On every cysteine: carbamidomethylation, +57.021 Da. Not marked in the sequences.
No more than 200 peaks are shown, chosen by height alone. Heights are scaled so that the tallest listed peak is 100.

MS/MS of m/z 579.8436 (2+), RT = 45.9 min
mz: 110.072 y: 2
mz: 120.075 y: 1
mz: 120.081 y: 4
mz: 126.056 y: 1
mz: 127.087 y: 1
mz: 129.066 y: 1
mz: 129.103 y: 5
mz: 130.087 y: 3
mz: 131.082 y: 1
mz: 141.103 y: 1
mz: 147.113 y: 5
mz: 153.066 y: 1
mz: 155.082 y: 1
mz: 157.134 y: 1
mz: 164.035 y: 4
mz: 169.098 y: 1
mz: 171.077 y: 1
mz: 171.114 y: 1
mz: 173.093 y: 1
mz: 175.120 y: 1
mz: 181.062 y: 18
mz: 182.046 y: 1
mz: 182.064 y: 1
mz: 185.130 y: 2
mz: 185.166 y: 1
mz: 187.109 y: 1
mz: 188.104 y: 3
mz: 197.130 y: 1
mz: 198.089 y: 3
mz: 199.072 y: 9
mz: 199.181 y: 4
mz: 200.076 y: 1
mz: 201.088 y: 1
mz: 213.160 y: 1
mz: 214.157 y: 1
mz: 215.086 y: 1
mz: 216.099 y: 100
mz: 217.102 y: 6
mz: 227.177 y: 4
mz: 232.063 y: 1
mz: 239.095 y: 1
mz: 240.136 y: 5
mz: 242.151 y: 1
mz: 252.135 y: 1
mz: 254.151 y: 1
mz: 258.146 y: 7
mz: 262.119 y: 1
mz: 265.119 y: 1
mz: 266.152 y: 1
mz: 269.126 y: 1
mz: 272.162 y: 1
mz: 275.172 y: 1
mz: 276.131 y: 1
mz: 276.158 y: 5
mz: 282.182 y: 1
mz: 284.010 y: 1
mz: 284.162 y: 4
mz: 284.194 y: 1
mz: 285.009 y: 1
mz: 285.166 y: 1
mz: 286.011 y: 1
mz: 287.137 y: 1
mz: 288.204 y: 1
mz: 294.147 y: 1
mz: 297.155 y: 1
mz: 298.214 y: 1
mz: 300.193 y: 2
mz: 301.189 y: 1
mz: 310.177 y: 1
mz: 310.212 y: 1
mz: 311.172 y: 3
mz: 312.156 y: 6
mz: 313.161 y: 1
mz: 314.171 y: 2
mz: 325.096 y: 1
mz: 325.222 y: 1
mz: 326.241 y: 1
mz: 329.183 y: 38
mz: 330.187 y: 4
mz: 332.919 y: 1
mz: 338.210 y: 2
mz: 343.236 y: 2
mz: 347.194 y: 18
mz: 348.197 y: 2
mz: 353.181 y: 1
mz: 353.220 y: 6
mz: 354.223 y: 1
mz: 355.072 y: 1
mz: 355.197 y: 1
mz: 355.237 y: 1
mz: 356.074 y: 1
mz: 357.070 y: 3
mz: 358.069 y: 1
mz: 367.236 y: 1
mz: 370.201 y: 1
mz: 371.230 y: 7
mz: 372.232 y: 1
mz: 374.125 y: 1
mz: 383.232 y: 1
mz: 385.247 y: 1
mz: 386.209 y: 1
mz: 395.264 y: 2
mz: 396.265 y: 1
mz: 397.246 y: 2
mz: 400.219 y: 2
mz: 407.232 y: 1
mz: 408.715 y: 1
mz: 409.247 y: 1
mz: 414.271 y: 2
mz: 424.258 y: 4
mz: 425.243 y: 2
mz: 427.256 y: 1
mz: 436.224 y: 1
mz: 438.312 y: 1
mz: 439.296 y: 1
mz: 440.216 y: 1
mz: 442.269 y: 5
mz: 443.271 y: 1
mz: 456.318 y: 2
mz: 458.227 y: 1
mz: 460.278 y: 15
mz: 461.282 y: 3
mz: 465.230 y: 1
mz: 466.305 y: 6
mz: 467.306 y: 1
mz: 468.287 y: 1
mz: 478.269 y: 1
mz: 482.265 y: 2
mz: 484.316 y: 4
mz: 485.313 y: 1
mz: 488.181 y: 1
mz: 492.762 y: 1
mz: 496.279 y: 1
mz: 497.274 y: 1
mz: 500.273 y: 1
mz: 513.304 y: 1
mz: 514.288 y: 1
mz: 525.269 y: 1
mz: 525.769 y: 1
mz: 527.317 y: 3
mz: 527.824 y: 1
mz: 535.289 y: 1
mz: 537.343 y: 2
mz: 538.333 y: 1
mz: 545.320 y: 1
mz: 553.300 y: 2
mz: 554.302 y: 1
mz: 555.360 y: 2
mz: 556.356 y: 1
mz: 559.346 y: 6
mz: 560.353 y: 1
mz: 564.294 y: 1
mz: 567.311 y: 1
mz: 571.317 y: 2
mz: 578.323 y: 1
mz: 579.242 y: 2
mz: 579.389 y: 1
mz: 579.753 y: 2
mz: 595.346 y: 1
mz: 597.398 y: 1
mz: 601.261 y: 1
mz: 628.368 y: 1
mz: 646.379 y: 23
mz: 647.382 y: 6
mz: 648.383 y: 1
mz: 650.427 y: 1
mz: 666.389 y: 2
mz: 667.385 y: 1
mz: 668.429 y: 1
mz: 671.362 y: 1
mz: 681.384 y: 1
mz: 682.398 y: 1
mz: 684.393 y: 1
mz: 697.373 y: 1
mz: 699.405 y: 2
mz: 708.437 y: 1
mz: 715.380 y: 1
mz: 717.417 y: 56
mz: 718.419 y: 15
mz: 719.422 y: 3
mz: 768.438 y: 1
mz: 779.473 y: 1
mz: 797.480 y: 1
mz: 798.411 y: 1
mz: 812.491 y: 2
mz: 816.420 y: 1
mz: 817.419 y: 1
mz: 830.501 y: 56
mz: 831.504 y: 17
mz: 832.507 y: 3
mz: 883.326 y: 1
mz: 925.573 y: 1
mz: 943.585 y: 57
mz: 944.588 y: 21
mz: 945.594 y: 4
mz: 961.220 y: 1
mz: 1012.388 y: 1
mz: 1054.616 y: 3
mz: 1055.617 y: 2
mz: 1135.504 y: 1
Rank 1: SQLLASVIAEK, probability 99%
Modifications: none; Monoisotopic mass: 1157.6656 Da; Protein: Beta-adducin (ADD2, P35612); Residues whose order the peaks leave open: S1-Q2
Fragment annotation: 129.10 -> y(1)-H2O, 130.09 -> y(1)-NH3, 147.11 -> y(1), 157.13 -> internal-LA-CO, 169.10 -> internal-SV-H2O, 173.09 -> internal-AE-CO, 185.13 -> internal-LA, 185.17 -> internal-VI-CO, 187.11 -> internal-SV, 188.10 -> a(2), 198.09 -> b(2)-H2O, 199.07 -> b(2)-NH3, 199.18 -> internal-LL-CO, 200.08 -> b(2)-NH3 13C, 201.09 -> internal-AE, 213.16 -> internal-VI, 214.16 -> internal-QL-CO, 216.10 -> b(2), 217.10 -> b(2) 13C, 227.18 -> internal-LL, 242.15 -> internal-QL, 254.15 -> internal-LAS-H2O, 258.15 -> y(2)-H2O, 272.16 -> internal-LAS, 276.16 -> y(2), 282.18 -> internal-SVI-H2O, 298.21 -> internal-LLA, 300.19 -> internal-SVI, 301.19 -> a(3), 311.17 -> b(3)-H2O, 312.16 -> b(3)-NH3, 313.16 -> b(3)-NH3 13C, 314.17 -> internal-IAE, 329.18 -> b(3), 330.19 -> b(3) 13C, 347.19 -> y(3), 348.20 -> y(3) 13C, 355.24 -> internal-QLL, 371.23 -> internal-LASV, 372.23 -> internal-LASV 13C, 385.25 -> internal-LLAS, 414.27 -> a(4), 424.26 -> b(4)-H2O, 425.24 -> b(4)-NH3, 442.27 -> b(4), 443.27 -> b(4) 13C, 460.28 -> y(4), 461.28 -> y(4) 13C, 485.31 -> a(5), 496.28 -> b(5)-NH3, 513.30 -> b(5), 527.32 -> y(10)-H2O++, 559.35 -> y(5), 560.35 -> y(5) 13C, 628.37 -> y(6)-H2O, 646.38 -> y(6), 647.38 -> y(6) 13C, 648.38 -> y(6) 13C2, 699.41 -> b(7), 717.42 -> y(7), 718.42 -> y(7) 13C, 719.42 -> y(7) 13C2, 812.49 -> b(8), 830.50 -> y(8), 831.50 -> y(8) 13C, 832.51 -> y(8) 13C2, 925.57 -> y(9)-H2O, 943.59 -> y(9), 944.59 -> y(9) 13C, 945.59 -> y(9) 13C2, 1054.62 -> y(10)-NH3, 1055.62 -> y(10)-NH3 13C

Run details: This sample is of Homo sapiens origin. Note that fragmentation was by HCD.